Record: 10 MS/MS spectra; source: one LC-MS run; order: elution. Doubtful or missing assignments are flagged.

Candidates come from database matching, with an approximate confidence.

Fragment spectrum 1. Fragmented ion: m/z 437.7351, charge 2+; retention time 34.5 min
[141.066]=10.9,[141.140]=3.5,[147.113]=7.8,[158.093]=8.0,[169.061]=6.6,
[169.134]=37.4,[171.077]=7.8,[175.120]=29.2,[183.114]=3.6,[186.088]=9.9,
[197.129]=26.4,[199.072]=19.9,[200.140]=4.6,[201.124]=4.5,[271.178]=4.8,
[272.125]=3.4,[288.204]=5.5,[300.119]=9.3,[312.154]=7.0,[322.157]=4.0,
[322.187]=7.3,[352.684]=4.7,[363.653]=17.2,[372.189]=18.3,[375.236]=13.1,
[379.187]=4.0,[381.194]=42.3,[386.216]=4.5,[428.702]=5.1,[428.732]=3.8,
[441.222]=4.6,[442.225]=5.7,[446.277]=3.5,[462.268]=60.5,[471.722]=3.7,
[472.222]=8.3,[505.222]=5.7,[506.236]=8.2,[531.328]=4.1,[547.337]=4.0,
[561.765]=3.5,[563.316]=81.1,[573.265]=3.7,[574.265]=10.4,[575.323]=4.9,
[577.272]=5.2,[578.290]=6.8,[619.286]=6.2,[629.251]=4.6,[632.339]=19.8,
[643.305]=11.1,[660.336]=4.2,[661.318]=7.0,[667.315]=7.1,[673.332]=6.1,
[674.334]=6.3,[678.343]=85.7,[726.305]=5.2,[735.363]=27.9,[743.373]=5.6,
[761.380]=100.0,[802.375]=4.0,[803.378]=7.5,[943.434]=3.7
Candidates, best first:
- [Delta:H(2)C(2)]-LGDTSSLR, 30%
- another sequence or form, 70%
Fragment ions: {"158.09": "y(1)-NH3", "169.13": "a(2)", "175.12": "y(1)", "183.11": "int(SL-H2O)", "197.13": "b(2)", "201.12": "int(SL)", "271.18": "y(2)-NH3", "288.20": "y(2)", "312.15": "b(3)", "375.24": "y(3)", "428.73": "prec-H2O 2+", "462.27": "y(4)", "563.32": "y(5)", "660.34": "y(6)-H2O", "661.32": "y(6)-NH3", "678.34": "y(6)", "735.36": "y(7)"}

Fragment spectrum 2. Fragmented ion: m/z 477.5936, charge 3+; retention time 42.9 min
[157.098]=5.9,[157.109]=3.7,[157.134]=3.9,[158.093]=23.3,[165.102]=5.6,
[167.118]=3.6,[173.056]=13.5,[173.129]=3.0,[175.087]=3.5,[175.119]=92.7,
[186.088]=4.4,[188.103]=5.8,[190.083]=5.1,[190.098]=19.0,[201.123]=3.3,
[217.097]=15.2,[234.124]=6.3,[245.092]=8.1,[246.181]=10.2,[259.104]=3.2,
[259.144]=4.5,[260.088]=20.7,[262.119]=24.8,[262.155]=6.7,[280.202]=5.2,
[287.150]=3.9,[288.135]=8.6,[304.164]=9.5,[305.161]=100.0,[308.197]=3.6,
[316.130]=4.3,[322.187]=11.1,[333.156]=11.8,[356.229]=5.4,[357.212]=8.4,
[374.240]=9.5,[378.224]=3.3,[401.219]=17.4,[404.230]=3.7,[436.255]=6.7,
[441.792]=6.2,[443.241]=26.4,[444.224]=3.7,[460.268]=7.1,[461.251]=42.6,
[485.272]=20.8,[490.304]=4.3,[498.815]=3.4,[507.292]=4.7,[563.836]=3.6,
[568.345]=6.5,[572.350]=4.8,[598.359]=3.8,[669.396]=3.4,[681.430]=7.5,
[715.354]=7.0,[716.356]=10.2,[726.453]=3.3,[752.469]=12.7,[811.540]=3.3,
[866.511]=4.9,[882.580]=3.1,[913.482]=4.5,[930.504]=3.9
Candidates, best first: unidentified

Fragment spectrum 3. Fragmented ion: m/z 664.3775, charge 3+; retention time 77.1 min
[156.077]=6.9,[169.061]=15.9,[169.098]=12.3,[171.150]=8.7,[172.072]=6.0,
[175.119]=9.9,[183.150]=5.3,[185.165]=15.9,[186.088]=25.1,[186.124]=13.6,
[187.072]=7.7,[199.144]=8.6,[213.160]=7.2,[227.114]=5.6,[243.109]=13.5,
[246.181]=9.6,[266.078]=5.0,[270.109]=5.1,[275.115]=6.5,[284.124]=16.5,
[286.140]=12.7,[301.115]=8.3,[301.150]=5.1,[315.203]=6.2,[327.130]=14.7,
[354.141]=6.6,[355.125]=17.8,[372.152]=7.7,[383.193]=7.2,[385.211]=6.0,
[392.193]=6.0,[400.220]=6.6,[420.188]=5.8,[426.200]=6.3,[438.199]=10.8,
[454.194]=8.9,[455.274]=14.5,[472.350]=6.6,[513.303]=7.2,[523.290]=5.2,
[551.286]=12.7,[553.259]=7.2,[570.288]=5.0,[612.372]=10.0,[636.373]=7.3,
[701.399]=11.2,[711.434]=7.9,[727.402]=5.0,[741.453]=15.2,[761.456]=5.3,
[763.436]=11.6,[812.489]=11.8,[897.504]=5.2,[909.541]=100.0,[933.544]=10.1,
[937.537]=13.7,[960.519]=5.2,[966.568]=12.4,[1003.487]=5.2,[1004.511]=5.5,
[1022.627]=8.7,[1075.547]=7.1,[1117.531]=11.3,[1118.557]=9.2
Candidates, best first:
- ANGEVVVDK[Carbamidomethyl]IPAGPDLIVK, 65%
- ANGEVVVD[Carbamidomethyl]KIPAGPDLIVK, 10%
- another sequence or form, 25%
Fragment ions (top candidate): {"169.06": "b(2)-NH3", "169.10": "int(PA)", "171.15": "int(VV-CO)", "172.07": "int(NG)", "185.17": "int(IV-CO)", "186.09": "b(2)", "187.07": "int(GE)", "199.14": "int(VV)", "213.16": "int(IV)", "243.11": "b(3)", "246.18": "y(2)", "270.11": "int(GPD)", "286.14": "int(GEV)", "301.12": "int(NGE)", "301.15": "int(DK[Carbamidomethyl])", "354.14": "b(4)-H2O", "355.13": "b(4)-NH3", "372.15": "b(4)", "383.19": "int(GPDL)", "385.21": "int(GEVV)", "400.22": "int(VDK[Carbamidomethyl])", "438.20": "int(PAGPD)", "454.19": "b(5)-NH3", "455.27": "y(9) 2+", "472.35": "y(4)", "513.30": "int(VDK[Carbamidomethyl]I)", "551.29": "int(PAGPDL)", "553.26": "b(6)-NH3", "570.29": "b(6)", "741.45": "y(7)", "812.49": "y(8)", "909.54": "y(9)", "1022.63": "y(10)"}

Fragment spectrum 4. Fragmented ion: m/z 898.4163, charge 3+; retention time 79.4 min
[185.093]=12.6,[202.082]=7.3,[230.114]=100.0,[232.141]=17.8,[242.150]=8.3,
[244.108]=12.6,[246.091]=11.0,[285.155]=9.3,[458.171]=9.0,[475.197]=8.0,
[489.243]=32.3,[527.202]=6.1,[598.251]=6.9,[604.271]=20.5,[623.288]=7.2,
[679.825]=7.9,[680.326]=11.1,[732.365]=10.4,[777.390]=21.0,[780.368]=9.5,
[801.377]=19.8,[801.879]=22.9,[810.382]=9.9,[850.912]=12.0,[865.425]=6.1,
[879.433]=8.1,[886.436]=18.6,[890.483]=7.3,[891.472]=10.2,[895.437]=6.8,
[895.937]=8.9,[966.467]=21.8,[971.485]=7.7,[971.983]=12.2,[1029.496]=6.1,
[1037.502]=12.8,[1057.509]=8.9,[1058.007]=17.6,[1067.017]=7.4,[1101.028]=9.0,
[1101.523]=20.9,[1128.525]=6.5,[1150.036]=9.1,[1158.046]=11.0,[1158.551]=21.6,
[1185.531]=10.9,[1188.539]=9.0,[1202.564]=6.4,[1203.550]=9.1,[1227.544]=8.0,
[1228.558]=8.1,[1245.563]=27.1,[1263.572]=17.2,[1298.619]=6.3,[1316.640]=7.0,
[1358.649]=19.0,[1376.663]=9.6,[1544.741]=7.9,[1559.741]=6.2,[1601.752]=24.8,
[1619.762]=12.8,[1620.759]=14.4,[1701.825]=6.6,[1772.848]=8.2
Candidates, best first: unidentified

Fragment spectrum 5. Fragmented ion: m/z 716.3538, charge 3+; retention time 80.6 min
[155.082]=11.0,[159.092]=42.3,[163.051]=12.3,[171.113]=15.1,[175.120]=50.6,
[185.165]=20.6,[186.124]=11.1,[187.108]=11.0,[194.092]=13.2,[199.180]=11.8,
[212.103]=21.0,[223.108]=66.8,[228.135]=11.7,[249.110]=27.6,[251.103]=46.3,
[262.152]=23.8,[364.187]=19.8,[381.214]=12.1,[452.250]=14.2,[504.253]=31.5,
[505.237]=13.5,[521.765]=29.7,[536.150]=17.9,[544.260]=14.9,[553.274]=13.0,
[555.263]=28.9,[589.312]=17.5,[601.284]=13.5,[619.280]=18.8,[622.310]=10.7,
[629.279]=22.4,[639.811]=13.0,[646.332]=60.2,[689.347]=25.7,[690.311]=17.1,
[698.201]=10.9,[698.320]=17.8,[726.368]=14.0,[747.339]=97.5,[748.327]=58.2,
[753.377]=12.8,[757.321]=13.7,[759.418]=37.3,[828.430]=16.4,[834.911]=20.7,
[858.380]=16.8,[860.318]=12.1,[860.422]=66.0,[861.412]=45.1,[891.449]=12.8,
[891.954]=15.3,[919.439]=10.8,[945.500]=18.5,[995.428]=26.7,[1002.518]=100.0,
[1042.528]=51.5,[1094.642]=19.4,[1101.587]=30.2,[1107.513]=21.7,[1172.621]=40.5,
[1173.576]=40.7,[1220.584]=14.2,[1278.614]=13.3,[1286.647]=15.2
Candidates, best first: unknown

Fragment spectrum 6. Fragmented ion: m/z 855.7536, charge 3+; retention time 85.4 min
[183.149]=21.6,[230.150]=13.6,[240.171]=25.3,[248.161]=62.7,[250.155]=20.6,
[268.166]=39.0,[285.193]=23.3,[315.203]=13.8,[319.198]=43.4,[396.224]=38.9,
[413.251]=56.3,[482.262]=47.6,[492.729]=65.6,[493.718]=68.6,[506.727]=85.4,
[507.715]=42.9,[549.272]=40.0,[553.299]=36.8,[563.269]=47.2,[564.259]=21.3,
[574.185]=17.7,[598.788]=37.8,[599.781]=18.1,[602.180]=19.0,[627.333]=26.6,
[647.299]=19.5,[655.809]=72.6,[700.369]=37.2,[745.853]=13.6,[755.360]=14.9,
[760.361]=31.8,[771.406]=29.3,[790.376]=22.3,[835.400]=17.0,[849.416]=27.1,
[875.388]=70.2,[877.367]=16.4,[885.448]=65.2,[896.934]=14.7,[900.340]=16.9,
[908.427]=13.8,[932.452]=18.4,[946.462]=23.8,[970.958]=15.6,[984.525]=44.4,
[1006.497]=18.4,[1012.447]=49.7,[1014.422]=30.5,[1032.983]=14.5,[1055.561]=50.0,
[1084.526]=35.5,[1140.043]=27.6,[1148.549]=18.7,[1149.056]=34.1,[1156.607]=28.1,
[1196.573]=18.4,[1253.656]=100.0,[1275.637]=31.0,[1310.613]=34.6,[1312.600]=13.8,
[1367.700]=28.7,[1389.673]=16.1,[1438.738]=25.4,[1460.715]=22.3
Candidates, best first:
- GPIQNLDDHLANPTAVNAFAYATK plus an aluminium ion in place of three protons (+23.958 Da), site not determined, 90%
Fragment ions: {"230.15": "y(2)-H2O", "240.17": "a(3)", "248.16": "y(2)", "250.16": "b(3)-H2O", "268.17": "b(3)", "319.20": "y(3)", "396.22": "b(4)", "482.26": "y(4)", "507.72": "b(9) 2+", "553.30": "y(5)", "564.26": "b(10) 2+", "599.78": "b(11) 2+", "627.33": "y(12) 2+", "700.37": "y(6)", "771.41": "y(7)", "877.37": "b(8)", "885.45": "y(8)", "984.53": "y(9)", "1014.42": "b(9)", "1055.56": "y(10)", "1156.61": "y(11)", "1253.66": "y(12)", "1312.60": "b(12)", "1367.70": "y(13)", "1438.74": "y(14)"}

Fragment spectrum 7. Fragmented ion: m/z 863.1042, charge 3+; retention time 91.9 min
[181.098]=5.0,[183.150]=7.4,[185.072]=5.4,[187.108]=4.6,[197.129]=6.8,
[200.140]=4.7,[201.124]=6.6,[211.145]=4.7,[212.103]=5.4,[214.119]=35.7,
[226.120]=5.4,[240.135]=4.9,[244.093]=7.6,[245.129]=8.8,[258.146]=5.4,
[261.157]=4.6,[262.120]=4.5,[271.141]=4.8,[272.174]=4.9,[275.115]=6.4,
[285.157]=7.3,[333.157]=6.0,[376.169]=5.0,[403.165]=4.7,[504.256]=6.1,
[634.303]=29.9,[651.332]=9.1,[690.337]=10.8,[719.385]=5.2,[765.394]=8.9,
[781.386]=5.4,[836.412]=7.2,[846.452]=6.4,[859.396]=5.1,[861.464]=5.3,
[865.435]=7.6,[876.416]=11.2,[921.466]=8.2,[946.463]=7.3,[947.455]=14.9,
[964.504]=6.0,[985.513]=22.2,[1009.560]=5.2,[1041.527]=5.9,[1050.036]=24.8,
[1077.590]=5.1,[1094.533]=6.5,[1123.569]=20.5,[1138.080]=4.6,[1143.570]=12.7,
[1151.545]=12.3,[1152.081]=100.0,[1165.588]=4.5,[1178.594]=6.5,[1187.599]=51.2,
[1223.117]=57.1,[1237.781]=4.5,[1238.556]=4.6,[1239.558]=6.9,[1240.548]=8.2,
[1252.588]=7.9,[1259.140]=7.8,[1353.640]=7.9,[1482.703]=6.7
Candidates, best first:
- AAAAGFEKGID[Dehydrated]RFDEPVLSMRPLD, 30%
- another sequence or form, 70%
Fragment ions: {"183.15": "int(PL-CO)", "197.13": "int(PV)", "201.12": "int(LS)", "211.15": "int(PL)", "214.12": "b(3)", "240.14": "int(EK-H2O)", "258.15": "int(EK)", "271.14": "int(AAAG)", "285.16": "b(4)", "836.41": "y(14) 2+", "921.47": "y(16) 2+", "985.51": "y(17) 2+", "1009.56": "y(9)-H2O", "1041.53": "y(18)-NH3 2+", "1050.04": "y(18) 2+", "1123.57": "y(19) 2+", "1143.57": "y(20)-NH3 2+", "1152.08": "y(20) 2+", "1178.59": "y(21)-H2O 2+", "1187.60": "y(21) 2+", "1223.12": "y(22) 2+"}

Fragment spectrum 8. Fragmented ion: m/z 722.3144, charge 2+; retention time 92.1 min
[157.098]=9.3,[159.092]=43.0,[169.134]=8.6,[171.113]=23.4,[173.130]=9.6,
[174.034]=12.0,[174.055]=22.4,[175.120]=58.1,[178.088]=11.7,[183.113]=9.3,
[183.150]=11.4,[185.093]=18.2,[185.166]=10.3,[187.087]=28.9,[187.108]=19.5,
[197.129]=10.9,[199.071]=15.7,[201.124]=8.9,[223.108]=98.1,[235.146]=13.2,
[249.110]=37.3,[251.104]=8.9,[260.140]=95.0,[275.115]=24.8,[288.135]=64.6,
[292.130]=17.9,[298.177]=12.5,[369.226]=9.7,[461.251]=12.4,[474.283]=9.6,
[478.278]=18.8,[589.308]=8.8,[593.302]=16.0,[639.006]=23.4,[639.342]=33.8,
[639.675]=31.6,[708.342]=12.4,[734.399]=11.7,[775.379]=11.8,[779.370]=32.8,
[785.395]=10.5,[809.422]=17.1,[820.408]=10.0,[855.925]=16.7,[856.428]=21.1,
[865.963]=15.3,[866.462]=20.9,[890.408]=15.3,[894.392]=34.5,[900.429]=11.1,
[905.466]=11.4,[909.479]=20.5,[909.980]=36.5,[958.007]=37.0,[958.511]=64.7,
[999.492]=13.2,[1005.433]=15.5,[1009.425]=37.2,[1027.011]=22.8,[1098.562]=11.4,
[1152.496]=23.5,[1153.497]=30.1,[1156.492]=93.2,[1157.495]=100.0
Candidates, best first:
- TWFDDADDW[Trp->Kynurenin]LR, 85%
- another sequence or form, 15%
Formula: C65H86N16O22
Mass error: +2.8 ppm
Bond coverage: 7 of 10
Taxon: Chlamydomonas reinhardtii
Fragment ions: {"159.09": "imm(W)", "175.12": "y(1)", "260.14": "a(2)", "288.14": "b(2)", "461.25": "y(3)-NH3", "478.28": "y(3)", "593.30": "y(4)", "779.37": "y(6)", "894.39": "y(7)", "1009.43": "y(8)", "1156.49": "y(9)", "1157.50": "y(9) isotope"}

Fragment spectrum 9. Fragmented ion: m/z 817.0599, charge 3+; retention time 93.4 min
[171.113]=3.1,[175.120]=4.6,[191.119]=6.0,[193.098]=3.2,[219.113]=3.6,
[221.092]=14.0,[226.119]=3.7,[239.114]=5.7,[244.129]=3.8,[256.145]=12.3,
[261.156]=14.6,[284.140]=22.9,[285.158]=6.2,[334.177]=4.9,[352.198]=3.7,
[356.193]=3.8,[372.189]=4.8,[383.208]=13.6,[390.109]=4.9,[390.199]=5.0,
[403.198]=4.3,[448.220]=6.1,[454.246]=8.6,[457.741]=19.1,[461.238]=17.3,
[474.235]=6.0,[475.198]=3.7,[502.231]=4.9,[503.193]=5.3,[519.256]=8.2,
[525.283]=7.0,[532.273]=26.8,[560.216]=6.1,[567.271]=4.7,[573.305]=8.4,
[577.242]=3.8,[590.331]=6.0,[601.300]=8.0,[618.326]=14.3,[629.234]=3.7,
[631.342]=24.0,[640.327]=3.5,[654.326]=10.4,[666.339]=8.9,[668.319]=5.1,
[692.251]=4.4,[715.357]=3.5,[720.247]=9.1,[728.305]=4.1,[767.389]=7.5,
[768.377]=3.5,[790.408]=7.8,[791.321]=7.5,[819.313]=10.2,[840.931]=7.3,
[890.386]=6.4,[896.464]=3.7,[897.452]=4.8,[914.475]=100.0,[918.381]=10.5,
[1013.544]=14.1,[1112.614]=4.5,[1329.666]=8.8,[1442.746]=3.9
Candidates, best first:
- YGLNAVC[Trioxidation]THLGC[Carbamidomethyl]VVPWVAAENK, 90%
Formula: C107H165N29O33S2
Mass error: +0.5 ppm
Bond coverage: 17 of 21
Taxon: Chlamydomonas reinhardtii
Fragment ions: {"171.11": "int(GL)", "193.10": "a(2)", "221.09": "b(2)", "239.11": "int(TH)", "244.13": "y(2)-NH3", "256.15": "int(PW-CO)", "261.16": "y(2)", "284.14": "int(PW)", "285.16": "int(GLN)", "334.18": "b(3)", "352.20": "int(THL)", "356.19": "int(GLNA)", "372.19": "y(3)-H2O", "383.21": "int(VPW)", "390.11": "int(C[Trioxidation]TH)", "390.20": "y(3)", "448.22": "b(4)", "454.25": "int(PWVA)", "457.74": "y(8) 2+", "461.24": "y(4)", "502.23": "b(5)-NH3", "503.19": "int(C[Trioxidation]THL)", "519.26": "b(5)", "525.28": "int(PWVAA)", "532.27": "y(5)", "590.33": "a(6)", "601.30": "b(6)-NH3", "618.33": "b(6)", "631.34": "y(6)", "654.33": "int(PWVAAE)", "790.41": "y(14) 2+", "840.93": "y(15) 2+", "896.46": "y(8)-H2O", "897.45": "y(8)-NH3", "914.48": "y(8)", "1013.54": "y(9)", "1112.61": "y(10)", "1329.67": "y(12)", "1442.75": "y(13)"}

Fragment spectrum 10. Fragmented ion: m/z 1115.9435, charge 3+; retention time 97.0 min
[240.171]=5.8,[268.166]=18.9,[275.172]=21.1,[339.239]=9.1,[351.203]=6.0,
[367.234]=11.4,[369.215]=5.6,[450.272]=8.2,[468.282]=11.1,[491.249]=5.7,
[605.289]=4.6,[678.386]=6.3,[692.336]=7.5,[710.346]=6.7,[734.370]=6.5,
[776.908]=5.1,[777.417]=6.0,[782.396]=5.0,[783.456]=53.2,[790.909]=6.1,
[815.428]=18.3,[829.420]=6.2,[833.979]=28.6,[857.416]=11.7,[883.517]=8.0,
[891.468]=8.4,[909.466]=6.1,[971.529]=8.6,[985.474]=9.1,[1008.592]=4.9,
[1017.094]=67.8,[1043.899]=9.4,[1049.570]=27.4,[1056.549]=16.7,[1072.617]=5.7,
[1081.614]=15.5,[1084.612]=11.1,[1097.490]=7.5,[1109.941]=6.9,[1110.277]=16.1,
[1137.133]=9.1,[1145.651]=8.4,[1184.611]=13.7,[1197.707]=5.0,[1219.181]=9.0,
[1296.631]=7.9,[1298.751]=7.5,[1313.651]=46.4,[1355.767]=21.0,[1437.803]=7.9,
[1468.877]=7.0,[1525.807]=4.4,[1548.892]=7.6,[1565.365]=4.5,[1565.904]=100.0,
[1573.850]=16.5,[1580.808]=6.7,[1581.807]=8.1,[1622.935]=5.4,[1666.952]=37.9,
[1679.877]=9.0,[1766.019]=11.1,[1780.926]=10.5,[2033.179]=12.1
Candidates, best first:
- AKPSKVNSD[Dehydrated]FQEPGLVTPLGTLLRPLNSEAGK, 35%
- AKPSKVNS[Dehydrated]DFQEPGLVTPLGTLLRPLNSEAGK, 25%
- AKPS[Dehydrated]KVNSDFQEPGLVTPLGTLLRPLNSEAGK, 25%
- another sequence or form, 15%
Taxon: Chlamydomonas reinhardtii
Fragment ions (top candidate): {"268.17": "int(PGL)", "275.17": "y(3)", "367.23": "int(PGLV)", "369.22": "int(TPLG)", "468.28": "int(PGLVT)", "491.25": "y(5)", "605.29": "y(6)", "678.39": "y(13) 2+", "734.37": "b(14) 2+", "782.40": "b(15)-NH3 2+", "783.46": "y(15) 2+", "790.91": "b(15) 2+", "815.43": "y(8)", "833.98": "y(16) 2+", "883.52": "y(17) 2+", "891.47": "b(9)-H2O", "971.53": "y(9)", "1017.09": "y(20) 2+", "1049.57": "y(30) 3+", "1056.55": "b(10)", "1072.62": "y(21)-H2O 2+", "1081.61": "y(21) 2+", "1084.61": "y(10)", "1109.94": "prec-H2O 3+", "1110.28": "prec-NH3 3+", "1137.13": "y(22)-NH3 2+", "1145.65": "y(22) 2+", "1184.61": "b(11)", "1197.71": "y(11)", "1219.18": "y(23) 2+", "1296.63": "b(12)-NH3", "1298.75": "y(12)", "1313.65": "b(12)", "1355.77": "y(13)", "1565.90": "y(15)", "1573.85": "y(30) 2+", "1580.81": "b(15)", "1581.81": "b(15) isotope", "1666.95": "y(16)", "1679.88": "b(16)", "1766.02": "y(17)", "1780.93": "b(17)", "2033.18": "y(20)"}

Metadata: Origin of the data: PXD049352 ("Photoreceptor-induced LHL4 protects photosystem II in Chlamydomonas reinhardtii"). Organism: Chlamydomonas reinhardtii. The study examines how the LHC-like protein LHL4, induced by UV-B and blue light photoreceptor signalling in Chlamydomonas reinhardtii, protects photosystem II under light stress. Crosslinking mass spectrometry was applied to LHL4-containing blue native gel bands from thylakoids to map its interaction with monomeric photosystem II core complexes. The protein sample was treated with trypsin for digestion. Spectrometer: Orbitrap Exploris 480.